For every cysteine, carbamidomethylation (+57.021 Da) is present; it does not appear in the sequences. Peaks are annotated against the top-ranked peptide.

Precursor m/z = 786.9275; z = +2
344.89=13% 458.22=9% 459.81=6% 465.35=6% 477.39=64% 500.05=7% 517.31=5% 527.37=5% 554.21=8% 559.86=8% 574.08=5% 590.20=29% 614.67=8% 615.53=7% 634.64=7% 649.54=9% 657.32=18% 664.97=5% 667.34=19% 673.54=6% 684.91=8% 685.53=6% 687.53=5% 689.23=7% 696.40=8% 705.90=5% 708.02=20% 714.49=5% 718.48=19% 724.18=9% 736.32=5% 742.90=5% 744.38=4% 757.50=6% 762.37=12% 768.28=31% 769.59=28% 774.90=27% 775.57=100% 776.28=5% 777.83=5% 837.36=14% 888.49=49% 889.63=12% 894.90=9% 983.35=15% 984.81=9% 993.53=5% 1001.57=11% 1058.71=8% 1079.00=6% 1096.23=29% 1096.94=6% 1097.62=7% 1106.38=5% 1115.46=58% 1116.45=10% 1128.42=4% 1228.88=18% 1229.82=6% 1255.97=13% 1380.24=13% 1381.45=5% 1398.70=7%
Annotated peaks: 477.39 -> y(4), 590.20 -> y(5) +L, 718.48 -> y(6) +Q, 775.57 -> y(7) +G, 888.49 -> y(8) +L, 1001.57 -> y(9) +L, 1058.71 -> y(10) +G, 1115.46 -> y(11) +G, 1228.88 -> y(12) +I, 708.02 -> y(13)++ +W, 736.32 -> y(14)++ +G, 458.22 -> b(4), 685.53 -> b(7) +GGL, 983.35 -> b(10) +LGQ, 1398.70 -> b(14), 1097.62 -> y(11)-H2O, 554.21 -> b(6)-H2O, 667.34 -> b(7)-H2O, 837.36 -> b(9)-H2O, 657.32 -> a(7), 777.83 -> precursor-H2O++, 889.63 -> y(8) isotope, 1116.45 -> y(11) isotope, 1229.82 -> y(12) isotope
Top hit: TGWIGGLLGQLCAAR
ID confidence: 0.99
Calculated monoisotopic mass: 1571.8242 Da
Cleavages seen: 12 of 14
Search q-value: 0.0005
Protein: Os02g0678400 protein (Os02g0678400, Q6EPQ1)
Protein's organism: Oryza sativa
Order not fixed by the main ion series: C12-A14

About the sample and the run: Source species: Oryza sativa. Conditions of this sample: material: undifferentiated cultured cells; extract: tryptic digest; fraction: IEF fraction 5. Digest: trypsin. Instrument used: LTQ Orbitrap. Fragment m/z values are accurate only to about 0.5.